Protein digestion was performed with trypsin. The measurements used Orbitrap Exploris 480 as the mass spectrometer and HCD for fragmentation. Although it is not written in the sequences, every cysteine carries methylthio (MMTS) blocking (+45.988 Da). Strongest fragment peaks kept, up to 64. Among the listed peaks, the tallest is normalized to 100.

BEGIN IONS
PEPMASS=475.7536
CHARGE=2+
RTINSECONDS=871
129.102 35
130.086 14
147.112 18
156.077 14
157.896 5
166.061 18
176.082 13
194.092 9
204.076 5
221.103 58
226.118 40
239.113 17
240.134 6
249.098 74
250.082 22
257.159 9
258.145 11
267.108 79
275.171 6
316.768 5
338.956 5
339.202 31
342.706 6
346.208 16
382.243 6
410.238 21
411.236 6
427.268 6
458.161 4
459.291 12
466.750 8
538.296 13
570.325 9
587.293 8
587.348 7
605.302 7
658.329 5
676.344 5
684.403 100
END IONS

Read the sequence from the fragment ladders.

Since the precursor at m/z 475.7536 has charge 2+, its neutral mass is 949.493 Da.

From a start of water plus a proton (19.018), the y ions read from the C-terminal end:
y1 147.112: +128.094 = K
y2 275.171: +128.059 = Q
y3 346.208: +71.037 = A
y4 459.291: +113.083 = L/I
y5 587.348: +128.057 = Q
y6 684.403: +97.055 = P
Remainder from the last y ion to MH+: 266.10 = possibly E + H (order not shown)

b series from the N-terminal end, starting value H+ (1.007):
b2 267.108: +266.101 = possibly E + H (order not shown)
b ion 605.302: +338.194 = a gap (residues unknown)
b ion 676.344: +71.042 = A
Last b ion to whole peptide (MH+, less water): 256.15 = possibly K + Q (order not shown)

Reading, N- to C-terminus: <266.101>PQLAQK (unresolved stretches are given as masses). Each L may be isoleucine.

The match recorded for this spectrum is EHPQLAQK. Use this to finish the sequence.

Gap 266.101 -> EH (266.102)
The peptide's calculated mass is 949.498 Da.

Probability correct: 0.99
Peak identities:
147.11  y1
275.17  y2
346.21  y3
459.29  y4
587.35  y5
684.40  y6
342.71  y6 2+
411.24  y7 2+
267.11  b2
605.30  b5
676.34  b6
129.10  y1-H2O
130.09  y1-NH3
257.16  y2-H2O
258.15  y2-NH3
570.33  y5-NH3
249.10  b2-H2O
587.29  b5-H2O
658.33  b6-H2O
239.11  a2
466.75  p-H2O 2+
226.12  internal-PQ
339.20  internal-PQL
410.24  internal-PQLA
538.30  internal-PQLAQ